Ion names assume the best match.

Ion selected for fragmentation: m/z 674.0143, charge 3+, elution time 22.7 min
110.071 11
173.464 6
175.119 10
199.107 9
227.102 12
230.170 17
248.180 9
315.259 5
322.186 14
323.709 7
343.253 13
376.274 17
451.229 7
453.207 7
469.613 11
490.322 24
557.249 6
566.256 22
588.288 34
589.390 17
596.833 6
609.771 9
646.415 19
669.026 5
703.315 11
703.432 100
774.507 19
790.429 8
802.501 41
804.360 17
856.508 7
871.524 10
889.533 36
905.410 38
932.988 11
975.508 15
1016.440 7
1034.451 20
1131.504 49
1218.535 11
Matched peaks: 175.12 is y1, 322.19 is y2, 451.23 is y3, 588.29 is y4, 703.32 is y5, 804.36 is y6, 905.41 is y7, 453.21 is y7(2+), 1034.45 is y8, 1131.50 is y9, 566.26 is y9(2+), 1218.54 is y10, 609.77 is y10(2+), 343.25 is b1, 490.32 is b2, 589.39 is b3, 646.42 is b4, 703.43 is b5, 802.50 is b6, 889.53 is b7, 1016.44 is y8-H2O, 557.25 is y9-H2O(2+), 871.52 is b7-H2O, 315.26 is a1, 774.51 is a6, 199.11 is int. PE-CO, 227.10 is int. PE, 110.07 is immonium H, 230.17 is whole tag
Best hit: (tmt)-IFVGGVSPETTDHEFR
ID confidence: 99%
Modifications: a TMT 6/10/11-plex tag on the N-terminus
Chemical formula: C88[13C]4H139N22[15N]O28
Calculated monoisotopic mass: 2019.0264 Da
Mass error: -2.7 ppm
Intensity explained: 85%
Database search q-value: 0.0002
Protein match: RRM domain-containing protein (CTHT_0062490, G0SE55)
Position in protein: 311-326
Organism: Chaetomium thermophilum
Precursor neutral mass: 2019.021 Da
Residues the ladder does not order: none

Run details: Organism(s): Thermochaetoides thermophila. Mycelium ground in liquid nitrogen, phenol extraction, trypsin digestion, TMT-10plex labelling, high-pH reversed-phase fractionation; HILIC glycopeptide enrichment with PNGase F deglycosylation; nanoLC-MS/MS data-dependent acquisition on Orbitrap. Conditions of this sample: strain: CGMCC 3.17990; material: mycelium; medium: CCM medium; time: 3 days growth; temperature: 30, 50 and 55 °C mixed in one TMT set; fraction: 14. Digested with trypsin. Fragmentation by HCD; spectra measured on Q Exactive Plus.